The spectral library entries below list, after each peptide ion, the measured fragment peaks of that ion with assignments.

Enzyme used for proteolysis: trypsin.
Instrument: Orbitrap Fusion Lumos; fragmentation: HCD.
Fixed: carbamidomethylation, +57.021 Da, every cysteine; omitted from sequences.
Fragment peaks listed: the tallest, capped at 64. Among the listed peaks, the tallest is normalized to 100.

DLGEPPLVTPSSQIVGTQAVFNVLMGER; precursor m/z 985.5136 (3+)
120.081 17 Imm-F
136.076 19
173.447 60
173.457 58
175.119 48 y1
187.072 25
201.124 41 a2
229.119 24 b2
284.125 19 internal GEP
286.140 38 b3
308.198 17 internal PPL
316.151 19
361.184 51 y3
369.225 32
407.268 19 internal PPLV
415.184 36 b4
492.225 41 y4
527.355 17
535.326 31
537.342 21
553.334 23
555.350 28
579.362 41
605.310 36 y5
623.418 21
624.373 61
642.382 32
647.273 38
666.419 53
720.447 20
727.470 27
737.457 100
738.911 27
739.405 32
746.342 22
755.465 29
794.426 18
817.373 19
818.418 44 y7
821.443 75 b8
841.785 18
922.490 37 b9
927.380 21
965.489 84 y8
987.539 34
988.010 32
1004.062 17
1017.534 23
1028.435 40
1064.555 63 y9
1067.552 18 y20^2+
1080.580 19
1119.637 31
1135.591 48 y10
1157.480 47
1228.516 94
1263.654 20 y11
1270.677 43 y24^2+
1318.579 18
1327.591 34
1398.624 25
1421.721 25 y13
1434.767 21
1938.570 17
Conf.: 99%